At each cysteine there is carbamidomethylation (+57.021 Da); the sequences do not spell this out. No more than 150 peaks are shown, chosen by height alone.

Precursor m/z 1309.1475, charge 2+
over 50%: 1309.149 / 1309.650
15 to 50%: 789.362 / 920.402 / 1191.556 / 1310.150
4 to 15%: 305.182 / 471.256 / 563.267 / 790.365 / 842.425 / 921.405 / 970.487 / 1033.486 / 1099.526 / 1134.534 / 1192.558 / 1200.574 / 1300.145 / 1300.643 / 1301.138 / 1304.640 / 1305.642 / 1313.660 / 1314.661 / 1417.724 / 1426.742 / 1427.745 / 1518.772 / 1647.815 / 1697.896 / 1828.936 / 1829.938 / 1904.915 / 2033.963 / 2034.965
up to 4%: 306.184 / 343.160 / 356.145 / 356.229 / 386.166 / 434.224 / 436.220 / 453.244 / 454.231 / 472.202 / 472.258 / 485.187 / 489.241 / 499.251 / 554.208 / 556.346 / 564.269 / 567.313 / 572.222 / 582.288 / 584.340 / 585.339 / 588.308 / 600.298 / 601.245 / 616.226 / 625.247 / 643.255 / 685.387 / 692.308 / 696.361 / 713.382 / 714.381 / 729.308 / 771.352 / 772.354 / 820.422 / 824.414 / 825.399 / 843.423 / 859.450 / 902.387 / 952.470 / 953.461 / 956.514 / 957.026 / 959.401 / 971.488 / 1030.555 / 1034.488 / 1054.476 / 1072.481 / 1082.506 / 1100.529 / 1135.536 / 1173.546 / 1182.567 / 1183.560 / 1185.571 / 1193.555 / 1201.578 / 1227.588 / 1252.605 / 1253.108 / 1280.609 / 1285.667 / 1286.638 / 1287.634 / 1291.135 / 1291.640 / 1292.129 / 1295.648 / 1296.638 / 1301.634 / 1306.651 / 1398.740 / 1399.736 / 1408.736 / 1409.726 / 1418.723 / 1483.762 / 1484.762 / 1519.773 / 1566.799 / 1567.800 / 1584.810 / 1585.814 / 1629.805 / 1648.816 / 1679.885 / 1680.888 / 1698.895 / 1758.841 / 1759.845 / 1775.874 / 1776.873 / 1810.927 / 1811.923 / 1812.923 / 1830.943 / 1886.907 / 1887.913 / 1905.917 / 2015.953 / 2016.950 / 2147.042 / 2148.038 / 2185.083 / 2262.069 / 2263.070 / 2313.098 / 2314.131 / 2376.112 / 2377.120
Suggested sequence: LKNDIEEQETLLGTIMPEEESAK, 99%
Formula: C111H185N27O43S | Bond coverage: 20 of 22 | Protein: DNA repair protein RAD50 (RAD50, Q92878) | Taxon: Homo sapiens | Observed mass: 2616.280 Da
Peak labels:
parent 2+ 13C	1309.650
parent 2+	1309.149
y7	789.362
y11	1191.556
y8	920.402
parent 2+ 13C2	1310.150
y12	1304.640
b12	1426.742
parent-H2O 2+ 13C	1300.643
b11	1313.660
b16	1828.936
y11 13C	1192.558
y7 13C	790.365
parent-H2O 2+	1300.145
y14	1518.772
b16 13C	1829.938
b12 13C	1427.745
y13	1417.724
y12 13C	1305.642
b4	471.256
y9	1033.486
b15	1697.896
y10	1134.534
y15	1647.815
b9	1099.526
y8 13C	921.405
y3	305.182
y17	1904.915
b11 13C	1314.661
y18 13C	2034.965
b10	1200.574
y18	2033.963
b7	842.425
y5	563.267
b8	970.487
parent-H2O 2+ 13C2	1301.138
y4	434.224
b5	584.340
y16	1775.874
b14	1584.810
b6	713.382
b15-H2O	1679.885
y14 13C	1519.773
y17 13C	1905.917
b15 13C	1698.895
b13	1483.762
y15 13C	1648.816
b11-H2O	1295.648
y13 13C	1418.723
b15-H2O 13C	1680.888
int. PEEE	485.187
y16 13C	1776.873
int. NDI	343.160
y7-H2O	771.352
b9 13C	1100.529
int. PEE	356.145
b14 13C	1585.814
y19	2147.042
b12-NH3	1409.726
b12-H2O	1408.736
y16-NH3	1758.841
y9 13C	1034.488
y10 13C	1135.536
b16-H2O	1810.927
b10 13C	1201.578
a5	556.346
b16-H2O 13C	1811.923
b3	356.229
y22 2+	1252.605
b10-H2O	1182.567
b14-H2O	1566.799
b7 13C	843.423
b13 13C	1484.762
y11-H2O	1173.546
y19 13C	2148.038
y6	692.308
y20	2262.069
b14-H2O 13C	1567.800
b8 13C	971.488
int. PEEESA	643.255
y21	2376.112
b10-H2O 13C	1183.560
int. PEEES	572.222
int. NDIE	472.202
b4-H2O	453.244
y12-H2O	1286.638
y16-NH3 13C	1759.845
y8-H2O	902.387
y5 13C	564.269
b6 13C	714.381
y22 2+ 13C	1253.108
y18-H2O	2015.953
b8-NH3	953.461
y11 13C2	1193.555
b16 13C2	1830.943
b20	2313.098
y17-H2O	1886.907
y20 13C	2263.070
b5 13C	585.339
y15-H2O	1629.805
b6-NH3	696.361
b9-NH3	1082.506
a11	1285.667
b5-NH3	567.313
y21 13C	2377.120
b4-NH3	454.231
b4 13C	472.258
y12-H2O 13C	1287.634
parent-H2O 2+ 13C3	1301.634
b7-NH3	825.399
y15 2+	824.414
y17-H2O 13C	1887.913
b16-H2O 13C2	1812.923
a12	1398.740
y18-H2O 13C	2016.950
a6	685.387
b22-NH3 2+	1227.588
b8-H2O	952.470
a12 13C	1399.736
y3 13C	306.184
y12 13C2	1306.651
y7-H2O 13C	772.354

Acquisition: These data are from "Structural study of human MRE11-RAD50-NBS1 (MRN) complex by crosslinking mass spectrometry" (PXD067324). The analysed material came from Homo sapiens. Experimental condition: material: purified recombinant MRN complex with ATM and DNA; strain: Expi293F (expression host); treatment: BS3 crosslinking with 80 bp dsDNA, ATP and ATM; extract: in-gel trypsin digest. Digest: trypsin. Source instrument: Orbitrap Exploris 480. Peaks come from MaxQuant's processed lists, in which most multiply charged fragments are given as 1+.